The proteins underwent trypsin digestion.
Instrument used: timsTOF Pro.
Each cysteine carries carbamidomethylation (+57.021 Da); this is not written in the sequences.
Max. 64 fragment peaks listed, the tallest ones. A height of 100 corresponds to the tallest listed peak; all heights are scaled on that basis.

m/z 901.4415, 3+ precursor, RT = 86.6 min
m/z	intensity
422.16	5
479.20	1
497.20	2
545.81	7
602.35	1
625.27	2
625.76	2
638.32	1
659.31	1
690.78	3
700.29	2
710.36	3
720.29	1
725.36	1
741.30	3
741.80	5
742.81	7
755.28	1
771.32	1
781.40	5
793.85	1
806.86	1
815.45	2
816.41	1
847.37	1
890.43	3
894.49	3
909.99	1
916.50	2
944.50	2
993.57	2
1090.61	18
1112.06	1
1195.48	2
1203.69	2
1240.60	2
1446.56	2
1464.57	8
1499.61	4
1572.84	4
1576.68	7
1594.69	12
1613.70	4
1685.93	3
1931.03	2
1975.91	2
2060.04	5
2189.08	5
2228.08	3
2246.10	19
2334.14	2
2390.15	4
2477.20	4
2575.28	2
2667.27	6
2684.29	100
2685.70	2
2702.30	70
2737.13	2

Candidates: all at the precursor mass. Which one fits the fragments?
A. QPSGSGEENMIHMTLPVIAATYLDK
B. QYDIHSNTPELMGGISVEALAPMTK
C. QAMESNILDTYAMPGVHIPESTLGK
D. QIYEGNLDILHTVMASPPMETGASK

Choose A, QPSGSGEENMIHMTLPVIAATYLDK. Counting the matched b and y ions gives 18 for A, 0 for B, 0 for C and 0 for D.

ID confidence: almost certain, 99%
Labelled peaks: b6-NH3 at 497.20; y10²⁺ at 545.81; y11²⁺ at 602.35; b7-H2O at 625.27; b12-NH3²⁺ at 625.76; b13-H2O²⁺ at 690.78; y6 at 710.36; b14-H2O²⁺ at 741.30; b14-NH3²⁺ at 741.80; b8-NH3 at 755.28; y7 at 781.40; b15²⁺ at 806.86; y8 at 894.49; y9 at 993.57; y10 at 1090.61; y11 at 1203.69; b14 at 1499.61; y14 at 1572.84; b15-H2O at 1594.69; y15 at 1685.93; y17 at 1931.03; b19-NH3 at 1975.91; y18 at 2060.04; y19 at 2189.08; y20-H2O at 2228.08; y20 at 2246.10; y22 at 2390.15; y23 at 2477.20; precursor at 2702.30